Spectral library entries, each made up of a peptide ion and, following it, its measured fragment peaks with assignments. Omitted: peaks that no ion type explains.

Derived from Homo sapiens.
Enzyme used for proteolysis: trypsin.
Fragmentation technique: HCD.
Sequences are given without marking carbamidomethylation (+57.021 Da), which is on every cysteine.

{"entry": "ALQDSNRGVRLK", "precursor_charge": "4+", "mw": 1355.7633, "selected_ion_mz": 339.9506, "ms2": {"157.1343": [100, "a2+"], "522.8002": [81, "y9++"], "465.2877": [73, "y8++"], "578.3176": [54, "y10-NH3++"], "586.8308": [42, "y10++"], "129.1029": [38, "y1-H2O+"], "147.1134": [30, "y1+"], "130.0871": [27, "y1-NH3+"], "456.7753": [25, "y8-NH3++"], "421.7701": [19, "y7++"], "413.2598": [12, "y7-NH3++"], "101.0718": [12, "imm Q"], "185.1294": [11, "b2+"], "572.3900": [11, "y5+"], "310.5278": [11, "y8+++"], "348.8701": [10, "y9+++"], "416.3000": [10, "y3+"], "112.0879": [9, "imm R-NH3"], "456.2813": [7, "y8-H2O++"], "260.1977": [5, "y2+"], "242.1515": [5, "internal LQ"], "364.7493": [5, "y6++"], "278.1847": [5, "y5-NH3++"]}}
Match confidence: 99%